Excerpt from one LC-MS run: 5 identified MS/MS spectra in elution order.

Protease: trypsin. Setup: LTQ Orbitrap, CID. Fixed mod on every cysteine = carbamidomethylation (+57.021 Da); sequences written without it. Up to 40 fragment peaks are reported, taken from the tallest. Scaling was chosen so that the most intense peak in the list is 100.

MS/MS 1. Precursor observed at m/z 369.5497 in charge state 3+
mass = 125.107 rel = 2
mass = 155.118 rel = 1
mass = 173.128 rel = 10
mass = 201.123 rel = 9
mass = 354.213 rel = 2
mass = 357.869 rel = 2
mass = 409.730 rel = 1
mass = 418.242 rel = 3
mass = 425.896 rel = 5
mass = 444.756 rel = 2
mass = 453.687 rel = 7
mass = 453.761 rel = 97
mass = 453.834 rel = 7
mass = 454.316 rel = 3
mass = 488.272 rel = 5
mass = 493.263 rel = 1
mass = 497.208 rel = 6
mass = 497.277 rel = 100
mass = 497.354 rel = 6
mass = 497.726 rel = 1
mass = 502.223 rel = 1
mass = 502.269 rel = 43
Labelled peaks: y6(2+) 354.213, y7(2+) +Q 418.242, y8(2+) +A 453.761, y9(2+) +S 497.277, b2 +LS 201.123, y7-NH3(2+) 409.730, y8-H2O(2+) 444.756, y9-H2O(2+) 488.272, a2 173.128
Suggested sequence: LSAQFGSLRK (prob. 90%)
Formula: C49H83N15O14

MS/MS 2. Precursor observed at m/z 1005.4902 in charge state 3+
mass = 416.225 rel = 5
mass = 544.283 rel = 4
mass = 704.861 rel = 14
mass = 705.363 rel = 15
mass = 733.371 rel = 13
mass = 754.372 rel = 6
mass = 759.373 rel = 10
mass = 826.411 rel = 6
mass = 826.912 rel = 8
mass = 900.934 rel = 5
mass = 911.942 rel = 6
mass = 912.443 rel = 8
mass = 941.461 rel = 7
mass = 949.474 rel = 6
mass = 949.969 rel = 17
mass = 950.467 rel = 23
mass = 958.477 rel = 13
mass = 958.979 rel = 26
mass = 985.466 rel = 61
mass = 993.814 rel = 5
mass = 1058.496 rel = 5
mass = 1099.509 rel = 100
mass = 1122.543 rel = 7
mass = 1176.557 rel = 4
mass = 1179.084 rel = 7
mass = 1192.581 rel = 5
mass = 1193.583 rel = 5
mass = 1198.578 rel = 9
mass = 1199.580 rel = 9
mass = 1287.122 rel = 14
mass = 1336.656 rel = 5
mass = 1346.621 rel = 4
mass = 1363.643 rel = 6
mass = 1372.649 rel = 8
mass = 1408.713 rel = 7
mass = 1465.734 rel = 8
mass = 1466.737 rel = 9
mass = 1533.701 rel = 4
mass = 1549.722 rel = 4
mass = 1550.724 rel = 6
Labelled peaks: y4 416.225, y5 +Q 544.283, y7 +SQ 759.373, y9 +PE 985.466, y10 +N 1099.509, y11 +V 1198.578, y13 +PL 1408.713, y13(2+) 704.861, y14 +G 1465.734, y14(2+) 733.371, y15(2+) +W 826.411, y17(2+) +GN 911.942, b10 1192.581, b12 +GN 1363.643, b13 +W 1549.722, b17(2+) 958.477, b7-H2O 754.372, b12-NH3 1346.621, b17-H2O(2+) 949.474, b17-NH3(2+) 949.969, y13(2+) isotope 705.363, y15(2+) isotope 826.912, y17(2+) isotope 912.443, b17-NH3(2+) isotope 950.467, b17(2+) isotope 958.979, b10 isotope 1193.583, y11 isotope 1199.580, y14 isotope 1466.737, b13 isotope 1550.724
Suggested sequence: QSQVSELKYEGNWGPLVNPESQQGSPR (prob. 90%)
Formula: C130H200N38O45

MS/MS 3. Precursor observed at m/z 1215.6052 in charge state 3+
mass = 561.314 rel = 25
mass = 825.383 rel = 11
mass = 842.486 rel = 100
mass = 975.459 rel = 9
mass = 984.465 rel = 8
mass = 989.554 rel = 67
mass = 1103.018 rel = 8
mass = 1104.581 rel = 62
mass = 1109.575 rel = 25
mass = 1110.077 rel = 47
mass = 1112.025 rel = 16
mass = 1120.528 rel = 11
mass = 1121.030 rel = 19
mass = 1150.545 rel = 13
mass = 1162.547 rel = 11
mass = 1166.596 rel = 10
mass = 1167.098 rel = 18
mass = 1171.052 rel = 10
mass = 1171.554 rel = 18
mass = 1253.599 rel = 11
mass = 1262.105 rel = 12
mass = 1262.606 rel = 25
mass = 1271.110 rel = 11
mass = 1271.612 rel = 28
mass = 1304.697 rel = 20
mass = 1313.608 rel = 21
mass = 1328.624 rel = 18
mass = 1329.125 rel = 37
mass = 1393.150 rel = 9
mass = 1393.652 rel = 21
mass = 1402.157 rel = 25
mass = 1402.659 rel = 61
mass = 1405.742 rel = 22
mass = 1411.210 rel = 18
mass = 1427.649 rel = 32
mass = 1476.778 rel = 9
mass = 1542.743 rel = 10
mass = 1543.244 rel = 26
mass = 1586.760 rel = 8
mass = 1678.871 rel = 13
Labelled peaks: y4 561.314, y7 +PAL 842.486, y8 +F 989.554, y9 +D 1104.581, y11 +SL 1304.697, y12 +T 1405.742, y13 +A 1476.778, y15 +TT 1678.871, y21(2+) 1109.575, y22(2+) +N 1166.596, b8 825.383, b11 +PDI 1150.545, b12 +Y 1313.608, b13 +N 1427.649, b22(2+) 1120.528, b23(2+) +T 1171.052, b25(2+) +SL 1271.110, b26(2+) +D 1328.624, b27(2+) +F 1402.157, b30(2+) +PAL 1542.743, b19-NH3(2+) 975.459, b22-NH3(2+) 1112.025, b23-NH3(2+) 1162.547, b25-H2O(2+) 1262.105, b25-NH3(2+) 1262.606, b27-H2O(2+) 1393.150, b27-NH3(2+) 1393.652, y21(2+) isotope 1110.077, b22(2+) isotope 1121.030, y22(2+) isotope 1167.098, b23(2+) isotope 1171.554, b25(2+) isotope 1271.612, b26(2+) isotope 1329.125, b27(2+) isotope 1402.659, b30(2+) isotope 1543.244
Suggested sequence: HNIGQTSSPDIYNPQAGSVTTATSLDFPALSWLR (prob. 90%)
Formula: C161H246N44O53

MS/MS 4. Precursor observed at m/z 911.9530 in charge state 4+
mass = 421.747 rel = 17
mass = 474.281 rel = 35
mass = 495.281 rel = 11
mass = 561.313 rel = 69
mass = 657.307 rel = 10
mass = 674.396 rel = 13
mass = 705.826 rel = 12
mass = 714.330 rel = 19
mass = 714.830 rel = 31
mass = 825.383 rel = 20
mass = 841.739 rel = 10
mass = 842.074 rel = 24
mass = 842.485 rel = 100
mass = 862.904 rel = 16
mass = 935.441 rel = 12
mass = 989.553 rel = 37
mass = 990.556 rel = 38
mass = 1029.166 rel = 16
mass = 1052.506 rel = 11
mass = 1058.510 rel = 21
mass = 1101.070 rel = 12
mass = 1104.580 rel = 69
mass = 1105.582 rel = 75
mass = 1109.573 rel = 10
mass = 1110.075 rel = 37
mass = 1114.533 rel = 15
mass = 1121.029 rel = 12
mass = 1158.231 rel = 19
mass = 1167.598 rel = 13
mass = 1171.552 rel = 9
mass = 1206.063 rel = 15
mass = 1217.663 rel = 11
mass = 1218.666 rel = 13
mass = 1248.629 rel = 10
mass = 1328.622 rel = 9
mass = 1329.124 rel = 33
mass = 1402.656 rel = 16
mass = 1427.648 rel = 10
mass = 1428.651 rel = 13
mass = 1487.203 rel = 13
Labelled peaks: y3 +WLR 474.281, y4 +S 561.313, y5 +L 674.396, y7 +PA 842.485, y7(2+) 421.747, y8 +F 989.553, y8(2+) 495.281, y9 +D 1104.580, y10 +L 1217.663, y21(2+) 1109.573, b8 825.383, b12(2+) 657.307, b13 +N 1427.648, b13(2+) 714.330, b26(2+) 1328.622, y21-NH3(2+) 1101.070, b24-NH3(2+) 1206.063, b13(2+) isotope 714.830, y8 isotope 990.556, y9 isotope 1105.582, y10 isotope 1218.666, b13 isotope 1428.651
Suggested sequence: HNIGQTSSPDIYNPQAGSVTTATSLDFPALSWLR (prob. 90%)
Formula: C161H246N44O53

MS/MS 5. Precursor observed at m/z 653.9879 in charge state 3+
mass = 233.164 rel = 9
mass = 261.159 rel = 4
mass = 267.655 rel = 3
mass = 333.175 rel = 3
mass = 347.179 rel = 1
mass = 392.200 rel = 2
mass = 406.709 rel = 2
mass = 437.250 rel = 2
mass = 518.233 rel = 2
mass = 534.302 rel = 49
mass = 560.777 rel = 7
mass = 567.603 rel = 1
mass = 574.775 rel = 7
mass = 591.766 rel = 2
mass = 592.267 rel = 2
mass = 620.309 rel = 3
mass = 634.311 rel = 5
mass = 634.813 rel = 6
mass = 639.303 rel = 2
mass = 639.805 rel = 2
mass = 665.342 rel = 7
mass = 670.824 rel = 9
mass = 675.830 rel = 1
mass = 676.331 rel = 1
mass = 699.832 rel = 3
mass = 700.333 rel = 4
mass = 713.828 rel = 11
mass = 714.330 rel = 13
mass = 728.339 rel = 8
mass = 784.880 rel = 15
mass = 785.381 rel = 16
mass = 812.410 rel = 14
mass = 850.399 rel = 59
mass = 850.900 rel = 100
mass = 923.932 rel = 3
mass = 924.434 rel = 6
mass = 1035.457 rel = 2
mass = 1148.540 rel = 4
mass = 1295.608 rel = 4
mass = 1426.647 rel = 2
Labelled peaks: y3 +YVR 437.250, y4 +P 534.302, y4(2+) 267.655, y5 +M 665.342, y5(2+) 333.175, y6 +F 812.410, y6(2+) 406.709, y10(2+) 670.824, y11(2+) +D 728.339, y12(2+) +L 784.880, y13(2+) +M 850.399, y14(2+) +F 923.932, b2 +LF 261.159, b3 +M 392.200, b5 +LD 620.309, b8 +YHD 1035.457, b8(2+) 518.233, b9 +I 1148.540, b9(2+) 574.775, b10 +F 1295.608, b11 +M 1426.647, b11(2+) 713.828, b10-H2O(2+) 639.303, a2 233.164, b10-H2O(2+) isotope 639.805, b11(2+) isotope 714.330, y12(2+) isotope 785.381, y13(2+) isotope 850.900, y14(2+) isotope 924.434
Suggested sequence: LFMLDYHDIFMPYVR (prob. 99%)
Formula: C94H134N20O22S2